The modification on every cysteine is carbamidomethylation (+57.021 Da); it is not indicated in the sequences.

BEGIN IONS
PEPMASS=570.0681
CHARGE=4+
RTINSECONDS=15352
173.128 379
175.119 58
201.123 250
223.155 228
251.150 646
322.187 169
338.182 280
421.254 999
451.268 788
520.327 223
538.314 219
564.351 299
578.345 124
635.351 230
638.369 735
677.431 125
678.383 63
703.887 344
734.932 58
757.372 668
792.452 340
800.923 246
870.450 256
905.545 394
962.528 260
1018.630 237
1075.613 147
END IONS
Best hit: HLAVVDSSIEAHLLDLLIYR [very high]
PTMs: none | Calculated mass: 2276.2529 Da | Mass error: -4.2 ppm | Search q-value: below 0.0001 | Taxon: Pseudomonas putida | Observed mass: 2276.243 Da | Order not shown by the fragments: H1-L2, E10-A11
Matched peaks:
173.128	internal SI-28
175.119	y1
201.123	internal SI
223.155	a2
251.150	b2
322.187	b3
338.182	y2
421.254	b4
451.268	y3
520.327	b5
564.351	y4
578.345	y9^2
635.351	b6
677.431	y5
678.383	y11^2
734.932	y12^2
792.452	y6
800.923	b15^2
905.545	y7
1018.630	y8

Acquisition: The analysed material came from Pseudomonas putida KT2440. Conditions of this sample: strain: PaW85 (KT2440 isogenic); material: whole cells; genotype: rluA deletion; medium: M9 glucose + casamino acids; time: mid-log phase. Proteins were subjected to digestion with trypsin. Data acquired on LTQ Orbitrap XL.